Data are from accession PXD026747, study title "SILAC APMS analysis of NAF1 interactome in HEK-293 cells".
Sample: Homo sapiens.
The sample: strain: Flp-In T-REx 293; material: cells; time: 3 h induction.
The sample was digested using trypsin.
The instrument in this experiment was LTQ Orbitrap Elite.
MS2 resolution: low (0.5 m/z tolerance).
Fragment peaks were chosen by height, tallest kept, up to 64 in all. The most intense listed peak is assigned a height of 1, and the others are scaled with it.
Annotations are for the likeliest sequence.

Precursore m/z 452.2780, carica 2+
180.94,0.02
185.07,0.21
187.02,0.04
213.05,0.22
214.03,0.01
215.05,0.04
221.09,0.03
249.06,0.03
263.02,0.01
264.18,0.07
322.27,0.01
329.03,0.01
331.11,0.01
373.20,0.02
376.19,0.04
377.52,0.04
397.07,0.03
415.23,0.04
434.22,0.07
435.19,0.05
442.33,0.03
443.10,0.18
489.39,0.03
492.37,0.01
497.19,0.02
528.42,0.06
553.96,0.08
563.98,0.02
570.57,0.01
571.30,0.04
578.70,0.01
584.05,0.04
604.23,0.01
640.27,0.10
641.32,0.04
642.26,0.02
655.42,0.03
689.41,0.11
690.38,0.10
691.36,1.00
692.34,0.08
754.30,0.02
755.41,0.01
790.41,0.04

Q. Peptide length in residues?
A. A total of 7 residues.

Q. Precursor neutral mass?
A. The m/z less the proton mass (1.00728), all multiplied by 2, is 902.541 Da.

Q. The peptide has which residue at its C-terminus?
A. Lysine, i.e. K.

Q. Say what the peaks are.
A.
m/z 415.23: y3 +YTK[+4.0251]
m/z 528.42: y4 +L
m/z 691.36: y5 +Y
m/z 790.41: y6 +V
m/z 213.05: b2 +IV
m/z 376.19: b3 +Y
m/z 489.39: b4 +L
m/z 185.07: a2
m/z 443.10: precursor-H2O^2
m/z 692.34: y5+i

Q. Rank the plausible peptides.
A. IVYLYTK[+4.0251] (prob. 95%)

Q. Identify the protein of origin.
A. Large ribosomal subunit protein eL34 (RPL34, P49207), residues 30 to 36.

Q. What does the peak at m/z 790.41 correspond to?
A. m/z 790.41 = y6; the last 6 residues (VYLYTK), charge 1+.

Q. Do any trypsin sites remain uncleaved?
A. No, none.

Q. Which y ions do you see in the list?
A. y3, y4, y5 and y6.